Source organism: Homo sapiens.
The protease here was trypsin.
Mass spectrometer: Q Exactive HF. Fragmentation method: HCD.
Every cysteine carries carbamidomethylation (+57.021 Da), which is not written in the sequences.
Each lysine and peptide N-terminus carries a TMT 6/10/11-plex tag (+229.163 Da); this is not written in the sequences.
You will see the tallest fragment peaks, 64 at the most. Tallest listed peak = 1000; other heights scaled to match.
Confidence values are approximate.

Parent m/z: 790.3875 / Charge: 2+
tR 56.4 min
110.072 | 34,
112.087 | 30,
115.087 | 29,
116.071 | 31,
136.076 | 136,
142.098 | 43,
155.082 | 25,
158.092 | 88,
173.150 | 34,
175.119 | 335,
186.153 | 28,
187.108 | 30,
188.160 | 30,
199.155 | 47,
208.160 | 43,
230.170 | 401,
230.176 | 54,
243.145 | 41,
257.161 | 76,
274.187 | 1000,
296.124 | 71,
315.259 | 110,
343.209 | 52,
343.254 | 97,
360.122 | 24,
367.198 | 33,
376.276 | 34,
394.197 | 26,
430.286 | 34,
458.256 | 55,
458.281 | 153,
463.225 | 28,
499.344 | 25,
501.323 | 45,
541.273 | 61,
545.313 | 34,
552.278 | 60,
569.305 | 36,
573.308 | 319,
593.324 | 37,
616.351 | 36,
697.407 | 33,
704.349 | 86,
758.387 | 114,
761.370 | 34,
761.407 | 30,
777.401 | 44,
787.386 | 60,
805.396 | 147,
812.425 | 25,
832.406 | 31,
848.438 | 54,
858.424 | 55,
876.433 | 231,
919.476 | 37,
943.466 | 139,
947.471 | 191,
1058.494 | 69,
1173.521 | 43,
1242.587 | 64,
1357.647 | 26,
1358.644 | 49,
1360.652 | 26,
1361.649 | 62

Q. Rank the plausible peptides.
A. IDDMTAAPM(+15.99)DVR (99%)

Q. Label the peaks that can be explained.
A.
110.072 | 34 none,
112.087 | 30 immonium R-NH3,
115.087 | 29 none,
116.071 | 31 none,
136.076 | 136 none,
142.098 | 43 none,
155.082 | 25 none,
158.092 | 88 y1-NH3,
173.150 | 34 none,
175.119 | 335 y1,
186.153 | 28 none,
187.108 | 30 none,
188.160 | 30 none,
199.155 | 47 none,
208.160 | 43 none,
230.170 | 401 intact tag,
230.176 | 54 none,
243.145 | 41 none,
257.161 | 76 y2-NH3,
274.187 | 1000 y2,
296.124 | 71 none,
315.259 | 110 a1,
343.209 | 52 none,
343.254 | 97 b1,
360.122 | 24 internal-PM(+15.99)D,
367.198 | 33 none,
376.276 | 34 none,
394.197 | 26 none,
430.286 | 34 a2,
458.256 | 55 none,
458.281 | 153 b2,
463.225 | 28 none,
499.344 | 25 none,
501.323 | 45 none,
541.273 | 61 none,
545.313 | 34 a3,
552.278 | 60 none,
569.305 | 36 y5-CH4SO,
573.308 | 319 b3,
593.324 | 37 none,
616.351 | 36 none,
697.407 | 33 none,
704.349 | 86 b4,
758.387 | 114 p-CH4SO²⁺,
761.370 | 34 none,
761.407 | 30 none,
777.401 | 44 a5,
787.386 | 60 b5-H2O,
805.396 | 147 b5,
812.425 | 25 y8-CH4SO,
832.406 | 31 none,
848.438 | 54 a6,
858.424 | 55 b6-H2O,
876.433 | 231 b6,
919.476 | 37 a7,
943.466 | 139 y9-CH4SO,
947.471 | 191 b7,
1058.494 | 69 y10-CH4SO,
1173.521 | 43 y11-CH4SO,
1242.587 | 64 b10-CH4SO,
1357.647 | 26 none,
1358.644 | 49 none,
1360.652 | 26 none,
1361.649 | 62 none

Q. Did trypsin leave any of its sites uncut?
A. The peptide contains none.